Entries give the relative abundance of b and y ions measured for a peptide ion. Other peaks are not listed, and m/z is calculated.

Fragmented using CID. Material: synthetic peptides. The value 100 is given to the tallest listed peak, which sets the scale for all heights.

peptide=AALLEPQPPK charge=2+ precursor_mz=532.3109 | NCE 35
244.166=11 [y2]|256.166=24 [b3]|283.668=3 [y5++]|341.218=57 [y3]|348.190=1 [y6++]|
369.250=20 [b4]|404.732=3 [y7++]|461.274=44 [y8++]|469.277=2 [y4]|496.792=9 [y9++]|
498.292=61 [b5]|566.330=100 [y5]|595.345=2 [b6]|695.372=60 [y6]|723.404=39 [b7]|
808.456=38 [y7]|820.456=12 [b8]|917.509=11 [b9]|921.540=7 [y8]

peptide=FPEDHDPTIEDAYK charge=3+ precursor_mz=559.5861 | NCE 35
245.128=4 [b2]|313.632=2 [b5++]|369.687=3 [y6++]|371.146=36 [b6++]|374.171=1 [b3]|
381.213=11 [y3]|420.211=2 [y7++]|468.737=100 [y8++]|470.196=11 [b8++]|489.198=3 [b4]|
496.240=9 [y4]|526.738=12 [b9++]|591.259=3 [b10++]|594.780=17 [y10++]|625.283=26 [y5]|
626.257=13 [b5]|648.773=11 [b11++]|652.294=6 [y11++]|684.291=3 [b12++]|716.815=32 [y12++]|
738.367=22 [y6]|741.284=48 [b6]|765.823=75 [b13++]|838.337=1 [b7]|839.415=6 [y7]|
936.467=24 [y8]|939.384=4 [b8]|1051.494=2 [y9]|1052.468=2 [b9]

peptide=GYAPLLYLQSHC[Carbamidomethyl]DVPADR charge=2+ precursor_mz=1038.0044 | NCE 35
458.236=47 [y4]|502.266=3 [b5]|557.304=41 [y5]|615.350=9 [b6]|649.301=1 [y11++]|
672.331=6 [y6]|730.833=7 [y12++]|778.413=11 [b7]|787.375=12 [y13++]|832.362=25 [y7]|
843.917=1 [y14++]|891.497=11 [b8]|892.443=100 [y15++]|893.435=3 [b16++]|927.962=25 [y16++]|
969.421=26 [y8]|1019.556=12 [b9]|1056.453=49 [y9]|1106.588=5 [b10]|1184.511=34 [y10]|
1243.647=13 [b11]|1297.595=53 [y11]|1403.678=9 [b12]|1460.659=58 [y12]|1518.705=51 [b13]|
1573.743=11 [y13]|1617.773=84 [b14]|1686.827=2 [y14]|1714.826=2 [b15]|1783.880=6 [y15]|
1785.863=2 [b16]|1900.890=23 [b17]

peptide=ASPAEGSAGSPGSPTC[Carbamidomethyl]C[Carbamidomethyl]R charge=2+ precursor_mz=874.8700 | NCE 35
327.166=3 [b4]|456.209=2 [b5]|495.180=4 [y3]|511.213=1 [y9++]|513.230=3 [b6]|
575.242=2 [y11++]|600.262=4 [b7]|647.269=2 [y13++]|671.299=10 [b8]|693.281=39 [y5]|
711.790=8 [y14++]|728.321=10 [b9]|747.309=3 [y15++]|780.313=12 [y6]|795.835=54 [y16++]|
815.353=39 [b10]|837.334=9 [y7]|839.351=11 [y17++]|934.387=100 [y8]|969.427=1 [b12]|
1021.419=15 [y9]|1056.459=17 [b13]|1078.440=28 [y10]|1149.478=11 [y11]|1153.512=3 [b14]|
1236.510=7 [y12]|1293.531=11 [y13]|1422.574=2 [y14]|1574.621=2 [b17]

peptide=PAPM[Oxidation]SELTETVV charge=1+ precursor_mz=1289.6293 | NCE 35
413.185=5 [b4]|500.217=3 [b5]|629.260=14 [b6]|661.377=3 [y6]|742.344=34 [b7]|
790.419=3 [y7]|843.392=10 [b8]|972.434=50 [b9]|1073.482=53 [b10]|1121.539=60 [y10]|
1172.550=100 [b11]

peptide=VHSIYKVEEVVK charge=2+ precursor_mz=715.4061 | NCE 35
237.135=35 [b2]|246.181=5 [y2]|324.167=12 [b3]|345.250=7 [y3]|364.708=2 [b6++]|
437.251=5 [b4]|474.292=12 [y4]|478.764=1 [b8++]|497.284=3 [y8++]|543.285=3 [b9++]|
592.819=19 [b10++]|597.342=31 [y10++]|600.314=15 [b5]|603.335=10 [y5]|642.353=19 [b11++]|
665.872=57 [y11++]|702.403=19 [y6]|728.409=5 [b6]|827.477=6 [b7]|830.498=22 [y7]|
956.520=11 [b8]|993.562=45 [y8]|1085.563=10 [b9]|1106.646=31 [y9]|1184.631=17 [b10]|
1193.678=100 [y10]|1283.699=16 [b11]